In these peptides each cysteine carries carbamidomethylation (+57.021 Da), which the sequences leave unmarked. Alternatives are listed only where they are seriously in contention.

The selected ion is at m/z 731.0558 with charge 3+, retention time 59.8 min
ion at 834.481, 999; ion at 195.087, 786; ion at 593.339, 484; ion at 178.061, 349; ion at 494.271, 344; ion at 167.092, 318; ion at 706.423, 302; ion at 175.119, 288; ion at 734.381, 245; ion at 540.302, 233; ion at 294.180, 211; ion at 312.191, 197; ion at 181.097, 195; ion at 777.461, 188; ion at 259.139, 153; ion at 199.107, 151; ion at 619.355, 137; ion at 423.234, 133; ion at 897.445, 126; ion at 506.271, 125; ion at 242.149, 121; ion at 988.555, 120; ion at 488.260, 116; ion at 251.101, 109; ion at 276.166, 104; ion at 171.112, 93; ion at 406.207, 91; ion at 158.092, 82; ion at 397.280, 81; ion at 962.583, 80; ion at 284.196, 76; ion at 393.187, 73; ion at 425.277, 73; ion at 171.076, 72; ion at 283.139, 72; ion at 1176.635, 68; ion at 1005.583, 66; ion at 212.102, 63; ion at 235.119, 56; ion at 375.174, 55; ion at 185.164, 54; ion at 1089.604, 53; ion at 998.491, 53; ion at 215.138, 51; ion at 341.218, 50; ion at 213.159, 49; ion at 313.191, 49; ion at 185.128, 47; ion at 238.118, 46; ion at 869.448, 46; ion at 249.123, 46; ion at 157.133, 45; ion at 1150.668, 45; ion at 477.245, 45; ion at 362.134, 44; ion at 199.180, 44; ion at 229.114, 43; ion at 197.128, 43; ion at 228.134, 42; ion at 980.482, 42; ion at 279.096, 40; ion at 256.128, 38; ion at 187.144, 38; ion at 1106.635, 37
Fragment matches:
- 157.13: int AI-CO
- 158.09: y1-NH3
- 167.09: a2
- 171.11: int VA
- 175.12: y1
- 181.10: int PT-H2O
- 185.13: int AI
- 185.16: int IV-CO
- 187.14: int TL-CO
- 195.09: b2
- 197.13: int TL-H2O
- 199.11: int PT
- 213.16: int IV
- 215.14: int TL
- 235.12: int HP
- 242.15: int GAI
- 249.12: int FT
- 251.10: int DY-CO
- 259.14: y2-NH3
- 276.17: y2
- 279.10: int DY
- 284.20: int AIV
- 294.18: int PTL-H2O
- 312.19: int PTL
- 341.22: int GAIV
- 375.17: b4-H2O
- 393.19: b4
- 406.21: y3-NH3
- 423.23: y3
- 425.28: int PTLI
- 477.25: y4-NH3
- 488.26: b5-H2O
- 494.27: y4
- 506.27: b5
- 540.30: int PTLID
- 593.34: y5
- 619.36: b6
- 706.42: y6
- 734.38: b7
- 777.46: y7
- 834.48: y8
- 869.45: a8
- 897.45: b8
- 980.48: b9-H2O
- 988.56: y9-NH3
- 998.49: b9
- 1005.58: y9
- 1089.60: y10-NH3
- 1106.64: y10
- 1176.64: y11-NH3
Suggested sequence: GHPTLIDYTSTK(carb)GAIVAFTR 90%
Chemical formula: C98H155N27O30
Calculated mass: 2190.1433 Da
Error: +1.0 ppm
Matched intensity: 88%
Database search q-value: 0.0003
Observed mass: 2190.146 Da
Stretches of unproven order: G1-H2, P3-T4

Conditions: The peptides come from proteins digested with trypsin. The fragments were produced by HCD.